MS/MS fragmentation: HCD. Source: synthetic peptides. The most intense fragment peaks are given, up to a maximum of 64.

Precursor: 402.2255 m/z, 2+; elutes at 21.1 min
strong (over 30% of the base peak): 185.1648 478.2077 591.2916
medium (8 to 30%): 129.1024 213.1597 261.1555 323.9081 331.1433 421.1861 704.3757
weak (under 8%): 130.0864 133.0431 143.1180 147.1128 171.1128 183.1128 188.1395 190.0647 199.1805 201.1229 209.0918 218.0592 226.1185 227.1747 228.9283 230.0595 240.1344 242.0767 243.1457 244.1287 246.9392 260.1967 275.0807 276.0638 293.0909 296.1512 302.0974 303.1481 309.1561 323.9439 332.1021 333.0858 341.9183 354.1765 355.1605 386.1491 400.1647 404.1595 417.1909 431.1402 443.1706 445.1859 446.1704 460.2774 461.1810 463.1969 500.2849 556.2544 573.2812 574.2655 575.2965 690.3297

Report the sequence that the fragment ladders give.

Precursor m/z = 402.2255, charge = 2+, neutral mass = 802.436 Da.

We read the y series from the C-terminus, starting from water plus a proton (19.018):
y1 147.1128: +128.0950 = K
y2 261.1555: +114.0427 = N
y3 421.1861: +160.0306 = C(+57.02)
y4 478.2077: +57.0216 = G
y5 591.2916: +113.0839 = L/I
y6 704.3757: +113.0841 = L/I
MH+ minus the last y ion: 99.07 = V

Result: VILGC[Carbamidomethyl]NK, 802.437 Da (calculated). The masses do not tell L from I, so that choice is not read from the ladders.

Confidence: 99%
Labelled peaks: 129.1024 -> y1-18 | 130.0864 -> y1-17 | 133.0431 -> C(cam) immonium | 143.1180 -> internal-LG-28 | 147.1128 -> y1 | 171.1128 -> internal-LG | 185.1648 -> a2 | 190.0647 -> internal-GC[Carbamidomethyl]-28 | 199.1805 -> internal-IL-28 | 213.1597 -> b2 | 218.0592 -> internal-GC[Carbamidomethyl] | 227.1747 -> internal-IL | 243.1457 -> y2-18 | 244.1287 -> y2-17 | 261.1555 -> y2 | 275.0807 -> internal-C[Carbamidomethyl]N | 296.1512 -> y5^2 | 331.1433 -> internal-LGC[Carbamidomethyl] | 332.1021 -> internal-GC[Carbamidomethyl]N | 404.1595 -> y3-17 | 421.1861 -> y3 | 445.1859 -> internal-LGC[Carbamidomethyl]N | 461.1810 -> y4-17 | 478.2077 -> y4 | 574.2655 -> y5-17 | 591.2916 -> y5 | 704.3757 -> y6